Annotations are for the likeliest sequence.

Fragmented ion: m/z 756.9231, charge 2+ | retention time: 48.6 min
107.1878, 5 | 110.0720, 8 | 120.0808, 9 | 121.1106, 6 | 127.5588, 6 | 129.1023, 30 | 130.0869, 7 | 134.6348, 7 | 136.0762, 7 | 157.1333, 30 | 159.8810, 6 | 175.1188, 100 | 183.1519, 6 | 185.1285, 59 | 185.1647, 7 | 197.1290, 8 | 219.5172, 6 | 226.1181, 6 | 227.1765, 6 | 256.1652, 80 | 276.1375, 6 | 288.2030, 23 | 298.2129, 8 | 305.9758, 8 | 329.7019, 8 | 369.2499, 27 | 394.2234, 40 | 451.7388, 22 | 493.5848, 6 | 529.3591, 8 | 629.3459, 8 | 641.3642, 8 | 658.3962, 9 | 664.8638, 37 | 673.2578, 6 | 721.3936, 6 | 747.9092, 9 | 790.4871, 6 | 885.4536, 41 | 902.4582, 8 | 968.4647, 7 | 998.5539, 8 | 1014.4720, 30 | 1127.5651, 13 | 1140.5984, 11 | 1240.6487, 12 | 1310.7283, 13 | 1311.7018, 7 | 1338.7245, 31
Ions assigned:
175.1188  y1
529.3591  y4
658.3962  y5
394.2234  y6++
902.4582  y7
451.7388  y7++
629.3459  y10++
664.8638  y11++
721.3936  y12++
185.1285  b2
256.1652  b3
369.2499  b4
1140.5984  b10
1338.7245  b12
641.3642  y5-NH3
885.4536  y7-NH3
1014.4720  y8-NH3
1127.5651  y9-NH3
1240.6487  y10-NH3
1310.7283  y11-H2O
1311.7018  y11-NH3
157.1333  a2
747.9092  precursor-H2O++
227.1765  int LL
298.2129  int LAL
Peptide: ALALLEDEERVVR
Probability correct: 99%
PTMs: none
Calculated mass: 1511.8308 Da
Source protein: Extended synaptotagmin-2 (ESYT2, A0FGR8)
Species: Homo sapiens
Observed mass: 1511.832 Da
Stretches of unproven order: L5-E6

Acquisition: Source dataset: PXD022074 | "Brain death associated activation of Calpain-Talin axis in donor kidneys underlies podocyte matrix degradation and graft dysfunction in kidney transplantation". Sample organism: Homo sapiens. Sample conditions: run type: fraction series; material: kidney cortex biopsy, pooled; fraction: gel slice 08. Proteolysis was carried out with trypsin. Measurements were performed with Q Exactive HF as the instrument.